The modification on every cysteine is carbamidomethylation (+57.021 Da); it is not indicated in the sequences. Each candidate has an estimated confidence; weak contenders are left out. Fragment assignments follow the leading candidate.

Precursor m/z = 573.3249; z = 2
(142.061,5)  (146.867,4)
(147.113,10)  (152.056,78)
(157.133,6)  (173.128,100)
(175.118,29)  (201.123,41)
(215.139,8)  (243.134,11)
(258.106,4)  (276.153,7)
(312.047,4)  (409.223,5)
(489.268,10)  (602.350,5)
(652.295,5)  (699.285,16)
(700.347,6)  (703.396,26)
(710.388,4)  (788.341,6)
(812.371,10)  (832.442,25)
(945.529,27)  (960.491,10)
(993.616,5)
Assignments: y1 (147.113) | a2 (173.128) | b2 (201.123) | TI internal (215.139) | IE internal (243.134) | y2 (276.153) | y4 (489.268) | y5 (602.350) | y6 (703.396) | y7 (832.442) | y8 (945.529)
Peptide call: SLIETINVEK, probability 99%
Mods: none
Error: +1.1 ppm
Share of listed intensity explained: 58%
Cleavages seen: 7 of 9
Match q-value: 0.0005
Protein match: S phase cyclin A-associated protein in the endoplasmic reticulum N-terminal domain-containing protein (scpr-1, G5EGE8)
Location: 73-82
Species: Caenorhabditis elegans
Observed mass: 1144.635 Da

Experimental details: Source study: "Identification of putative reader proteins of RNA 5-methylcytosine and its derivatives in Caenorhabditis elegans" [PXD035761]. Source species: Caenorhabditis elegans. Conditions of this sample: material: whole worm lysate, RNA bait pulldown; time: gravid adult; medium: NGM plates with E. coli HB101. The proteins were cleaved with trypsin. Instrument of acquisition: Q Exactive. Fragments with a clear isotope pattern were recalculated as singly charged ions.